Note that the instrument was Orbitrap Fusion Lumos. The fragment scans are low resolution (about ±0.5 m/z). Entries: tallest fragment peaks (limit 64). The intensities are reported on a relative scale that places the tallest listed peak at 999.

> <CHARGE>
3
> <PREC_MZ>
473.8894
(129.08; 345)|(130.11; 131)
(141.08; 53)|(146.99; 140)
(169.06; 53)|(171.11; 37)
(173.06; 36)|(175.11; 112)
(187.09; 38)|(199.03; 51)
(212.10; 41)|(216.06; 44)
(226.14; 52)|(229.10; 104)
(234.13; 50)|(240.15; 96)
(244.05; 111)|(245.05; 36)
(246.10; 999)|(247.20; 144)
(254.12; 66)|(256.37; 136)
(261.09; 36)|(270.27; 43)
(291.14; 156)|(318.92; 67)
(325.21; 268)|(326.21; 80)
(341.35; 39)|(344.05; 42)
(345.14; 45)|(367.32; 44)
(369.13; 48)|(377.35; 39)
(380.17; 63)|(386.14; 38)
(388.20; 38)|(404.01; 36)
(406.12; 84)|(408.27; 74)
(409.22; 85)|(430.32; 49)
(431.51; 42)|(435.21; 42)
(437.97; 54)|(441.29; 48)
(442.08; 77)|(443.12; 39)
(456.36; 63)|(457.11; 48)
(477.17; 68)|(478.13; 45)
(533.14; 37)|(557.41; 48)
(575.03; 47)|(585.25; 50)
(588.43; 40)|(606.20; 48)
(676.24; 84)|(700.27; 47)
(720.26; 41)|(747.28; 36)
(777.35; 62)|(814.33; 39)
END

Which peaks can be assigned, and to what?
mz,ion
146.99,y1
234.13,y2
291.14,y3
406.12,y4
477.17,y5
606.20,y6
720.26,y7
254.12,b2
325.21,b3
585.25,b5
700.27,b6
814.33,b7
216.06,y2-H2O
409.22,y8-H2O++
226.14,a2
129.08,a1 or y1-H2O

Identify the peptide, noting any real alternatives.
RPAM(ox)LDNEADGSK
Probability correct: 99%
Also possible: none